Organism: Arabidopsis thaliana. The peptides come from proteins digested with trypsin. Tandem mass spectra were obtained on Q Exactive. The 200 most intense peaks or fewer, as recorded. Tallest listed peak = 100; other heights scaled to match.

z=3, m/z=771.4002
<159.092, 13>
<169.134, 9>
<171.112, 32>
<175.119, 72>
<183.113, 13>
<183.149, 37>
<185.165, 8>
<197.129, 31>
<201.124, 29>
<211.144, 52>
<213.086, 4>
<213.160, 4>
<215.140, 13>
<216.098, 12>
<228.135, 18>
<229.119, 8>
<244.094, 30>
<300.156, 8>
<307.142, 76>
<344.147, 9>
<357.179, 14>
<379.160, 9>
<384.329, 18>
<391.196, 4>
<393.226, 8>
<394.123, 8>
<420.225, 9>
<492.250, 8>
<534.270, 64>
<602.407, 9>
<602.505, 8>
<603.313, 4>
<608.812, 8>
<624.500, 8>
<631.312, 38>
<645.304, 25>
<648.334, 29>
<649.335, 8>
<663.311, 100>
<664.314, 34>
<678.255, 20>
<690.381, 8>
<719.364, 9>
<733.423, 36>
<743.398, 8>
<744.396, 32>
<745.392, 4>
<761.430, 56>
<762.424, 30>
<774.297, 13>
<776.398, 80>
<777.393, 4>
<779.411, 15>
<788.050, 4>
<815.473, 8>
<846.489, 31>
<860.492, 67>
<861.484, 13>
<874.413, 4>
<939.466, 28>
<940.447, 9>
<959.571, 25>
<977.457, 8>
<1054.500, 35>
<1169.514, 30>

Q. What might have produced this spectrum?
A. VGITNYLVVALDDYIENLC(+57.02)K, very high, 99%

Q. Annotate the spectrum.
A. 307.142 [y_2], 420.225 [y_3], 534.270 [y_4], 663.311 [y_5], 776.398 [y_6], 939.466 [y_7], 1054.500 [y_8], 1169.514 [y_9], 648.334 [b_6], 761.430 [b_7], 860.492 [b_8], 959.571 [b_9], 645.304 [y_5-18], 631.312 [b_6-17], 743.398 [b_7-18], 744.396 [b_7-17], 733.423 [a_7], 171.112 [internal-GI], 185.165 [internal-LV-28], 197.129 [internal-IT-18], 201.124 [internal-LD-28], 213.160 [internal-LV], 215.140 [internal-IT], 216.098 [internal-TN], 228.135 [internal-NL], 229.119 [internal-LD], 244.094 [internal-EN], 300.156 [internal-ALD], 344.147 [internal-LDD], 357.179 [internal-IEN], 379.160 [internal-TNY], 391.196 [internal-NYL], 394.123 [internal-DDY], 649.335 [b_6+i], 664.314 [y_5+i]

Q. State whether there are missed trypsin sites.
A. None were missed.

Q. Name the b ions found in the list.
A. b6, b7, b8 and b9.

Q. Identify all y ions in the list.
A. y2, y3, y4, y5, y6, y7, y8 and y9.

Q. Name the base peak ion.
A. m/z 663.311 is identified as y_5, representing the last 5 residues (ENLCK), charge 1+.